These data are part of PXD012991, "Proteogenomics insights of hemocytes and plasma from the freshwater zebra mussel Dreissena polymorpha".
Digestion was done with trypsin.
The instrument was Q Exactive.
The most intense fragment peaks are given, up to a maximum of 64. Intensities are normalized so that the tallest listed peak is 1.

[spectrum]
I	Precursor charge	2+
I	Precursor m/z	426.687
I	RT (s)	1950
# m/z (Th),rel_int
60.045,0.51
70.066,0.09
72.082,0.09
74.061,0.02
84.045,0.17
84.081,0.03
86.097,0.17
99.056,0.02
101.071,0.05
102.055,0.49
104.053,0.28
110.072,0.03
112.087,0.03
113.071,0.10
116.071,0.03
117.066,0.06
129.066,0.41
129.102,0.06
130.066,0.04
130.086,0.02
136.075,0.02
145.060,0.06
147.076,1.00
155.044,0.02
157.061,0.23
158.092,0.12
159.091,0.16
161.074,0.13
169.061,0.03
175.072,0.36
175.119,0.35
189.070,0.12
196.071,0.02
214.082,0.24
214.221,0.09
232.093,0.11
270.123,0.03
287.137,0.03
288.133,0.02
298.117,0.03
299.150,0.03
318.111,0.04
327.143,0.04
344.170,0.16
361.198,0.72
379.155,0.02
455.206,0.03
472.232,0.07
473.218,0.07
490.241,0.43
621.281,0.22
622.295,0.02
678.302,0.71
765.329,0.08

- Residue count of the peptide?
  The peptide is 7 residues long.

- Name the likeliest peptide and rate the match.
  SSGMEWR [confident, 99%]

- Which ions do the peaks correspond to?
  175.119 = y1; 361.198 = y2; 490.241 = y3; 621.281 = y4; 678.302 = y5; 765.329 = y6; 175.072 = b2; 232.093 = b3; 158.092 = y1-NH3; 344.170 = y2-NH3; 472.232 = y3-H2O; 473.218 = y3-NH3; 157.061 = b2-H2O; 214.082 = b3-H2O; 60.045 = a1; 147.076 = a2; 117.066 = SG-CO internal; 145.060 = SG internal; 161.074 = GM-CO internal; 189.070 = GM internal; 318.111 = GME internal; 84.045 = imm(E-H2O); 102.055 = imm(E); 104.053 = imm(M); 112.087 = imm(R-NH3); 159.091 = imm(W)

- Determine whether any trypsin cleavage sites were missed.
  The peptide contains none.